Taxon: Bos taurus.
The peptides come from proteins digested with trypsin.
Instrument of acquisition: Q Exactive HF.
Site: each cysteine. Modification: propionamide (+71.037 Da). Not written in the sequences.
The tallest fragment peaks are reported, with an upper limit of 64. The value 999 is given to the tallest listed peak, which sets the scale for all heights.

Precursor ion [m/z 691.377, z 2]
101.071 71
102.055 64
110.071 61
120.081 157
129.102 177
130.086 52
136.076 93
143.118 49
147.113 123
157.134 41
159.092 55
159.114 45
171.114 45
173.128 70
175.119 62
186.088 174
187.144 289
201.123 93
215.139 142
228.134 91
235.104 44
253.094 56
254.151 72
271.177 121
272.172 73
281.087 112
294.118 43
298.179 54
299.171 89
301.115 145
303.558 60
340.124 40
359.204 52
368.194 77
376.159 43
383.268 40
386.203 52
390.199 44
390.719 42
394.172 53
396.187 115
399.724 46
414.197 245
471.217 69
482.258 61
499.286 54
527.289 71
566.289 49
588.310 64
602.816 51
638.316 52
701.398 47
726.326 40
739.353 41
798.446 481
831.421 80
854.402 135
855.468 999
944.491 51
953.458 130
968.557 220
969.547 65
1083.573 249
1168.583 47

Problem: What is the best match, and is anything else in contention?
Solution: {"GGALDIGPLTQSPR": "99%"}

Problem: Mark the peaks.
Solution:
mz,ion
855.468,y8
798.446,y7
187.144,LT-28 internal
1083.573,y10
414.197,b5
968.557,y9
186.088,b3
215.139,LT internal
271.177,a4
396.187,b5-18
299.171,b4
272.172,y2
101.071,Q immonium
527.289,b6
588.310,y5
175.119,y1
499.286,a6
359.204,y3
386.203,a5
566.289,b7-18
143.118,IG-28 internal
701.398,y6
399.724,y7(2+)
171.114,IG internal
390.719,y7-18(2+)